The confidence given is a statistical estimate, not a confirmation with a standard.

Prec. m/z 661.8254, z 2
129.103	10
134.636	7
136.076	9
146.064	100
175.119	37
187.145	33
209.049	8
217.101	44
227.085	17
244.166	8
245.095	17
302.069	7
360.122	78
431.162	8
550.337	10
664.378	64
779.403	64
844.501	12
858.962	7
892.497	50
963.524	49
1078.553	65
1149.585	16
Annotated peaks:
* 175.119 = y1
* 550.337 = y4
* 664.378 = y5
* 779.403 = y6
* 892.497 = y7
* 963.524 = y8
* 1078.553 = y9
* 1149.585 = y10
* 245.095 = b2
* 360.122 = b3
* 431.162 = b4
* 227.085 = b2-H2O
* 146.064 = a1
* 217.101 = a2
* 136.076 = Y immonium
Best hit: (+42.01)-MADALDNYVIR 80%
Measured neutral mass: 1321.636 Da

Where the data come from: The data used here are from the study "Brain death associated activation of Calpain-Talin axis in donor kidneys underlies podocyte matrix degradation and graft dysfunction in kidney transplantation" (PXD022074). The sample analysed here came from Homo sapiens. Sample conditions: run type: fraction series; material: kidney cortex biopsy, pooled; fraction: gel slice 10. The protease here was trypsin. The mass spectrometer was Q Exactive HF.